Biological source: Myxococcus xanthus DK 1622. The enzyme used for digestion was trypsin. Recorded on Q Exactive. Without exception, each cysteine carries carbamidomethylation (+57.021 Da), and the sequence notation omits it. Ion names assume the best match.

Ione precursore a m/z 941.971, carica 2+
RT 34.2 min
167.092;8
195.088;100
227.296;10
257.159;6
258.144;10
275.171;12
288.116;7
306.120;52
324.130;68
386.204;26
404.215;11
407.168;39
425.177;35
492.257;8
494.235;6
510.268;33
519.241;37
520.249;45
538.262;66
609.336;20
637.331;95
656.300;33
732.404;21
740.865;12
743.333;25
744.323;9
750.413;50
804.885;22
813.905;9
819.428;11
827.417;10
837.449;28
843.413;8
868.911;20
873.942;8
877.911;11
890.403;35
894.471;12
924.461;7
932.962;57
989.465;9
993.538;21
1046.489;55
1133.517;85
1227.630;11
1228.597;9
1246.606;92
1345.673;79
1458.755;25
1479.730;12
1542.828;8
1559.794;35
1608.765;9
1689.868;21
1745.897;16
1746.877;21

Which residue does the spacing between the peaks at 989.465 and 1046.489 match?
The interval measures 57.024 and matches glycine (G), residue mass 57.021.

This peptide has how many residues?
17 residues in total.

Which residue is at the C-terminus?
Lysine (K)

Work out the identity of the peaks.
275.171 → y2 +QK
404.215 → y3 +E
519.241 → y4 +D
656.300 → y5 +H
743.333 → y6 +S
890.403 → y7 +F
989.465 → y8 +V
1046.489 → y9 +G
1133.517 → y10 +S
1246.606 → y11 +L
1345.673 → y12 +V
1458.755 → y13 +I
1559.794 → y14 +T
195.088 → b2 +HG
324.130 → b3 +E
425.177 → b4 +T
538.262 → b5 +I
637.331 → b6 +V
750.413 → b7 +L
837.449 → b8 +S
894.471 → b9 +G
993.538 → b10 +V
1227.630 → b12 +FS
1479.730 → b14 +HD
1608.765 → b15 +E
804.885 → b15(2+)
868.911 → b16(2+) +Q
257.159 → y2-H2O
258.144 → y2-NH3
386.204 → y3-H2O
1228.597 → y11-H2O
306.120 → b3-H2O
407.168 → b4-H2O
520.249 → b5-H2O
732.404 → b7-H2O
819.428 → b8-H2O
167.092 → a2
510.268 → a5
609.336 → a6
932.962 → precursor-H2O(2+)

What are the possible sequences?
HGETIVLSGVFSHDEQK (almost certain)

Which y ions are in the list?
y2, y3, y4, y5, y6, y7, y8, y9, y10, y11, y12, y13 and y14.

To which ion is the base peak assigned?
m/z 195.088 represents b2, namely the first 2 residues (HG), charge 1+.